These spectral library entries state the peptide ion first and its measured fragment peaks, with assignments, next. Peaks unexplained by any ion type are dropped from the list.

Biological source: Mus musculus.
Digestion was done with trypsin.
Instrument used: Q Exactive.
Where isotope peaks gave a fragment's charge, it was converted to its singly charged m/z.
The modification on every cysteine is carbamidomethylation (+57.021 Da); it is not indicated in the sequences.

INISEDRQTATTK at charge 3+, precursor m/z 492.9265
129.102 78 y1-H2O
130.086 82 y1-NH3
147.113 100 y1
200.140 20 a2
211.109 6 b2-NH3
228.134 20 b2
230.149 4 y2-H2O
248.160 8 y2
349.208 4 y3
568.784 4 y10++
673.826 4 y12-NH3++
1136.554 3 y10
1249.638 12 y11
1363.678 12 y12
Posterior probability: 0.99

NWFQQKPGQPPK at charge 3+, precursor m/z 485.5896
120.081 50 F immonium
127.087 4 internal PG-CO
129.102 65 y1-H2O
130.086 6 y1-NH3
147.113 12 y1
155.082 15 internal PG
159.092 36 W immonium
171.113 4 y3++
226.119 10 internal QP
226.155 6 y2-H2O
244.165 26 y2
273.135 52 a2
276.132 21 internal FQ
283.141 8 internal PGQ
284.103 7 b2-NH3
301.130 10 b2
312.178 4 y6++
323.211 7 y3-H2O
341.219 100 y3
380.193 5 internal PGQP
404.192 5 internal FQQ
526.300 5 y5
623.351 64 y6
751.442 9 y7
879.505 5 y8
990.541 10 y9-NH3
1154.635 13 y10
Posterior probability: 0.98

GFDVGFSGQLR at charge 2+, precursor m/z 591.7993
120.081 45 F immonium
158.093 3 y1-NH3
175.119 13 y1
177.102 64 a2
187.088 3 b2-H2O
187.107 27 internal DV-CO
205.097 78 b2
215.103 6 internal DV
263.103 8 internal FD
271.177 4 y2-NH3
288.202 3 y2
292.128 20 a3
320.124 68 b3
391.196 5 internal VGFS
473.283 12 y4
560.315 28 y5
707.382 24 y6
747.374 3 y7-NH3
764.405 100 y7
863.473 20 y8
978.498 19 y9
Posterior probability: 0.99

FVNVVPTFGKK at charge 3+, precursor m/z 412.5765
120.081 100 F immonium
129.102 42 y1-H2O
130.086 7 y1-NH3
147.113 12 y1
219.149 24 a2
229.136 3 b2-H2O
247.144 9 b2
313.187 6 internal VNV
361.187 23 b3
432.262 7 a4
460.255 6 b4
479.298 9 y4
531.294 5 internal PTFGK
580.347 7 y5
659.383 7 y6-H2O
677.398 32 y6
776.468 7 y7
Posterior probability: 0.99

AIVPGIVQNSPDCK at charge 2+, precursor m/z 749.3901
129.103 13 y1-H2O
130.087 4 y1-NH3
147.113 8 y1
155.082 21 internal PG
157.134 33 a2
169.134 3 internal VP-CO
185.129 61 b2
185.164 3 internal IV-CO
197.129 2 internal VP
213.160 2 internal IV
228.134 2 internal VQ
254.148 3 internal VPG
268.165 21 internal PGI
284.197 7 b3
307.143 26 y2
367.234 10 internal IVPG
495.293 5 internal PGIVQ
501.212 2 y4-H2O
519.224 17 y4
606.255 9 y5
609.337 3 internal PGIVQN
703.269 2 y6-NH3
720.299 10 y6
830.348 3 y7-H2O
831.329 10 y7-NH3
848.356 12 y7
947.425 21 y8
1060.507 4 y9
1117.534 8 y10
1214.584 100 y11
1313.651 5 y12
Posterior probability: 0.99